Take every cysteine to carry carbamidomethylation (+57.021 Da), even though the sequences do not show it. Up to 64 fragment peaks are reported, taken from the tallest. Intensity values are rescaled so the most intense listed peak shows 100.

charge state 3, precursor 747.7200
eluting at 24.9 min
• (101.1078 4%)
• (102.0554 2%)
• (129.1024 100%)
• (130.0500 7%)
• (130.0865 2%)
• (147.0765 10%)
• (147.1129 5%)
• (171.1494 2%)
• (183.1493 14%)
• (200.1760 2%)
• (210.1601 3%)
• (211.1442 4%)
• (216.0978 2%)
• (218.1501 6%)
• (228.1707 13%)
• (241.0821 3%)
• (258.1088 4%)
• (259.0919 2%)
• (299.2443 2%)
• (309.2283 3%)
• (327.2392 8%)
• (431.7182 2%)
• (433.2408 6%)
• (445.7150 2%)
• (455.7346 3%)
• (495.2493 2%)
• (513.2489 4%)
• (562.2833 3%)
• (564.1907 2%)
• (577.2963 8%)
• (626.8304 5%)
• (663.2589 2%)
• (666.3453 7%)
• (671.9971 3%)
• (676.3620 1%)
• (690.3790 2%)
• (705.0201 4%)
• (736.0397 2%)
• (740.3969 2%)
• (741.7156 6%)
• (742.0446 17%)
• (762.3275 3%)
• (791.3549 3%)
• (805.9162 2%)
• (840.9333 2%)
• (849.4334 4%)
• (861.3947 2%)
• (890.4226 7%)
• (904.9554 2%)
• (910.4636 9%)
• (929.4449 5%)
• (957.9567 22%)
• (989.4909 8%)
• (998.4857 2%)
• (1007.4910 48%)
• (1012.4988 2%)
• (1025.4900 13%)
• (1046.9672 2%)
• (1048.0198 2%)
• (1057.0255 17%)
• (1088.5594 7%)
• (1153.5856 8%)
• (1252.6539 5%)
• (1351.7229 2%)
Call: KVVGCSCVVVKDYGKESQAK, probability 99%
Mods: only the fixed ones
Molecular formula: C95H161N27O31S2
Calculated mass: 2240.1293 Da
Protein: Small ribosomal subunit protein eS12 (RPS12, P25398)
Protein positions: 102-121
Organism: Homo sapiens
Observed mass: 2240.138 Da
Residues the ladder does not order: Y13-G14, S17-Q18
Matched peaks: a(1) 101.1078; imm E 102.0554; y(1)-H2O 129.1024; y(1)-NH3 130.0865; y(1) 147.1129; a(2) 200.1760; b(2)-H2O 210.1601; b(2)-NH3 211.1442; int(SQ) 216.0978; y(2) 218.1501; b(2) 228.1707; a(3) 299.2443; b(3)-H2O 309.2283; b(3) 327.2392; y(4) 433.2408; b(8)++ 445.7150; y(8)++ 455.7346; b(9)++ 495.2493; y(9)++ 513.2489; y(5) 562.2833; y(10)++ 577.2963; y(11)++ 626.8304; b(12)++ 666.3453; y(18)+++ 671.9971; y(12)++ 676.3620; y(6) 690.3790; y(19)+++ 705.0201; precursor-H2O+++ 741.7156; precursor-NH3+++ 742.0446; b(7) 791.3549; y(14)++ 805.9162; y(15)++ 849.4334; b(8) 890.4226; b(16)++ 904.9554; y(8) 910.4636; y(16)++ 929.4449; y(17)++ 957.9567; b(9) 989.4909; y(18)-H2O++ 998.4857; y(18)++ 1007.4910; b(18)++ 1012.4988; y(9) 1025.4900; b(19)++ 1048.0198; y(19)++ 1057.0255; b(10) 1088.5594; y(10) 1153.5856; y(11) 1252.6539; y(12) 1351.7229

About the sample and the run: The sample was sourced from Homo sapiens. Sample details: strain: K562; material: cytoplasmic fraction; extract: total protein; method: nanoLC-MS/MS Q Exactive Plus, data-dependent; fraction: unfractionated. Proteins were cut into peptides with trypsin. Fragmentation was done with HCD.